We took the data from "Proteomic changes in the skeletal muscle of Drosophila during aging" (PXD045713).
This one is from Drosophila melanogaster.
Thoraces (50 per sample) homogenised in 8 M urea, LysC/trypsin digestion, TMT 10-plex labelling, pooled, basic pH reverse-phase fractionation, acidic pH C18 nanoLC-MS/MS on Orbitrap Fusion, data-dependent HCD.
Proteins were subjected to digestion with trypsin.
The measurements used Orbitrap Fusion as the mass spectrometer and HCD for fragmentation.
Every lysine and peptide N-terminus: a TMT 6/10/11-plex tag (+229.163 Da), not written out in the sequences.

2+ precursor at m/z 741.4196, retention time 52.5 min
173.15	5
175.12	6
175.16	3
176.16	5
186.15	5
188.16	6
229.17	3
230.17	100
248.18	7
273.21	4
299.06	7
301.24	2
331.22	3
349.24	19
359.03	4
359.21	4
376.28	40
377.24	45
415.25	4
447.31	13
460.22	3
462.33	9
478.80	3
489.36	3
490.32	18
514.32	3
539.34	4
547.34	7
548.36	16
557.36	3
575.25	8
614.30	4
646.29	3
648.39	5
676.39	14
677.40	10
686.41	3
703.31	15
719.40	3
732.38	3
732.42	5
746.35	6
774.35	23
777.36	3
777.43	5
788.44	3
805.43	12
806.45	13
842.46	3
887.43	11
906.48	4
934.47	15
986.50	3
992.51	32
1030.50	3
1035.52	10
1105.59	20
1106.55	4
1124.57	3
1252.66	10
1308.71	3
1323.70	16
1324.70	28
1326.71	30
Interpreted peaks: 376.28 [y1 +K], 447.31 [y2 +A], 548.36 [y3 +T], 677.40 [y4 +E], 806.45 [y5 +E], 992.51 [y7 +GE], 1105.59 [y8 +I], 377.24 [b1 +F], 490.32 [b2 +I], 547.34 [b3 +G], 676.39 [b4 +E], 805.43 [b5 +E], 934.47 [b6 +E], 1035.52 [b7 +T], 1106.55 [b8 +A], 788.44 [y5-H2O], 349.24 [a1], 462.33 [a2], 648.39 [a4], 777.43 [a5], 906.48 [a6], 732.42 [parent-H2O++], 230.17 [intact tag]
Peptide call: FIGEEETAK
Estimated probability: 99%
Close rivals: n/a
PTMs: only the fixed ones | Molecular formula: C61[13C]8H110N12[15N]2O21 | Calculated monoisotopic mass: 1480.8179 Da | Precursor mass error: +4.5 ppm | Intensity explained: 61% | Observed mass: 1480.825 Da